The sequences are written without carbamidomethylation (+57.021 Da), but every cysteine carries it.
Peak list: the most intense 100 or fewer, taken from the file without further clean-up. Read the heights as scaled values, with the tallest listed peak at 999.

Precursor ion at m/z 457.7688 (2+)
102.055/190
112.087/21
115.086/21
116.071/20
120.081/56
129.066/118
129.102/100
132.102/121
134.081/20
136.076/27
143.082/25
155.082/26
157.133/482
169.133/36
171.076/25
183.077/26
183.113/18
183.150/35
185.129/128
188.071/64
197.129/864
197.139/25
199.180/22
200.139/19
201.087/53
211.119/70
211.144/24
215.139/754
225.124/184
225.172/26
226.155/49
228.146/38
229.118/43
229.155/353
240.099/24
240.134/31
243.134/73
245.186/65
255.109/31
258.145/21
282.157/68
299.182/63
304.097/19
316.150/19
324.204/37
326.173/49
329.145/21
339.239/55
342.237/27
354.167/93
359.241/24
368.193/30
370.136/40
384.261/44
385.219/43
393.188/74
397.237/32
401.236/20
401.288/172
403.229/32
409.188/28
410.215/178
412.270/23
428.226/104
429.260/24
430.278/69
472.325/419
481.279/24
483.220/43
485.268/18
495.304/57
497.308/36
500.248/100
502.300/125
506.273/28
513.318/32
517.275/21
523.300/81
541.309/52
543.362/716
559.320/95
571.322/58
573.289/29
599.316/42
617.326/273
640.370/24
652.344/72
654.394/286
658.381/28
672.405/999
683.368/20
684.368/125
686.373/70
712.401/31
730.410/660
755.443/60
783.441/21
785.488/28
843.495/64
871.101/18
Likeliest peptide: EIEAARLL [0.99]
PTMs: none
Molecular formula: C40H71N11O13
Calculated mass: 913.5233 Da
Mass error: -0.3 ppm
Explained intensity: 45%
Peptide ends: one end was not made by the enzyme
Residues whose order the peaks leave open: none
Peak identities: 132.10 [y1] | 245.19 [y2] | 401.29 [y3] | 472.33 [y4] | 543.36 [y5] | 672.41 [y6] | 785.49 [y7] | 243.13 [b2] | 783.44 [b7] | 384.26 [y3-NH3] | 654.39 [y6-H2O] | 225.12 [b2-H2O] | 354.17 [b3-H2O] | 652.34 [b6-H2O] | 102.06 [a1] | 215.14 [a2] | 755.44 [a7] | 115.09 [int AA-CO] | 143.08 [int AA] | 183.08 [int EA-H2O] | 201.09 [int EA] | 228.15 [int AR] | 299.18 [int AAR] | 412.27 [int AARL] | 428.23 [int EAAR] | 112.09 [immonium R-NH3]

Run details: The sample was sourced from Caenorhabditis elegans. The sample: strain: syp-4::ha(ie29); gfp::cosa-1(meIs8); genotype: HA-tagged SYP-4, GFP-tagged COSA-1; material: meiotic nuclei from germline; time: young adult (48 hours after L1); medium: peptone-enriched nematode growth medium with E. coli OP50; treatment: bait: anti-HA antibody (SYP-4::HA); extract: anti-HA immunoprecipitation, in-gel digestion. Proteolysis: chymotrypsin.